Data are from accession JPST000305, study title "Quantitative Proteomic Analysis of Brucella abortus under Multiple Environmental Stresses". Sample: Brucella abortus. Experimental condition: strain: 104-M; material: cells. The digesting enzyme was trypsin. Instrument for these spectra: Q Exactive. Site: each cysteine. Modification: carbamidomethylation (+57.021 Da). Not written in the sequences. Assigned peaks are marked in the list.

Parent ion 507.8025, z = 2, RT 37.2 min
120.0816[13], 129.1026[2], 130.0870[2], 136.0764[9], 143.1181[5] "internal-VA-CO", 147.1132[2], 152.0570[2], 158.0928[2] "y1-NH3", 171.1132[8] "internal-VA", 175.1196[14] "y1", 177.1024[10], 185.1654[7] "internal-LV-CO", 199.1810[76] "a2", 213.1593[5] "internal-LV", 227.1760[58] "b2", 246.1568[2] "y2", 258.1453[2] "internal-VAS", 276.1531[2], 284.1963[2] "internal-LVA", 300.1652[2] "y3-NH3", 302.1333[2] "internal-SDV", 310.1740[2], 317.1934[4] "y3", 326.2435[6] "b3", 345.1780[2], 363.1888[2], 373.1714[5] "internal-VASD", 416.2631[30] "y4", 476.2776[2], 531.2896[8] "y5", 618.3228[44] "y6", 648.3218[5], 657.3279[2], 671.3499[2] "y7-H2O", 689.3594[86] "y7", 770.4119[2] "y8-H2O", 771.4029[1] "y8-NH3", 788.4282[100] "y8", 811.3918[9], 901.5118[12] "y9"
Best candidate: LLVASDVAAR
Match probability: 0.99
Not ruled out: none close
Mods: none
Formula: C44H79N13O14
Calculated mass: 1013.5869 Da
Mass error: +3.4 ppm
Explained intensity: 88%
Cleavages seen: 9 of 9
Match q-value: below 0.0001
Source protein: DEAD-box ATP-dependent RNA helicase RhpA (BruAb1_0947, Q57DH3)
Residues: 300-309
Species: Brucella abortus